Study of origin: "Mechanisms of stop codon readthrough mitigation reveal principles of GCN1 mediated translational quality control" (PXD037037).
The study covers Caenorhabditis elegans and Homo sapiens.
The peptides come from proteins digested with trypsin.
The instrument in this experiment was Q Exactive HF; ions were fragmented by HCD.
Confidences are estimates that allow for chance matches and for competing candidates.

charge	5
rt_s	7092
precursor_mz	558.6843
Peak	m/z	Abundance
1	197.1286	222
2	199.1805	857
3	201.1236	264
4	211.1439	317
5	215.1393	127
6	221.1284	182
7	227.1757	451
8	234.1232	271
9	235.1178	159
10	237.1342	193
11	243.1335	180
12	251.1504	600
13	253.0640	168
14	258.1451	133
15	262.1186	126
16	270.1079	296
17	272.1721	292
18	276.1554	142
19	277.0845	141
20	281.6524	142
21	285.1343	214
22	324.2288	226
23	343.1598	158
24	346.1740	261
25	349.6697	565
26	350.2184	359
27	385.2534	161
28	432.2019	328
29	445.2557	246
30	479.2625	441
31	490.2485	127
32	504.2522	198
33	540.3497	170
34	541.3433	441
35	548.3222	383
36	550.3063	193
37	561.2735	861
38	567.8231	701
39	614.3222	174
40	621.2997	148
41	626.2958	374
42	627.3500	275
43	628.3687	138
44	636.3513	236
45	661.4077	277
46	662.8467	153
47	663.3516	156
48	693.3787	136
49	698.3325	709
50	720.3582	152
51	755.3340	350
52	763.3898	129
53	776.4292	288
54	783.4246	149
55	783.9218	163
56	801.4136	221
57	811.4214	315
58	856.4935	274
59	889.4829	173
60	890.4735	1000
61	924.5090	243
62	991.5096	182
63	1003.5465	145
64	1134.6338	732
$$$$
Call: IHVEM[+15.9949]EPGDTVFFHPILIHGSGANR, 99%
Modifications: oxidation on M5 | Formula: C125H189N35O36S | Matched intensity: 44% | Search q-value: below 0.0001 | From protein: Probable phytanoyl-CoA dioxygenase (ZK550.6, O62515) | Location: 213-237 | Organism: Caenorhabditis elegans | Neutral mass: 2788.385 Da
Interpreted peaks: y6+ = 561.2735; y11+ = 1134.6338; y7+ = 698.3325; y11++ = 567.8231; b2+ = 251.1504; y7++ = 349.6697; b4+ = 479.2625; b5+ = 626.2958; b3+ = 350.2184; b6+ = 755.3340; internal FFH = 432.2019; y8+ = 811.4214; internal PGD = 270.1079; y12-H2O++ = 627.3500; y9+ = 924.5090; y12++ = 636.3513; internal PIL = 324.2288; y5+ = 504.2522; y14++ isotope = 783.9218; y14++ = 783.4246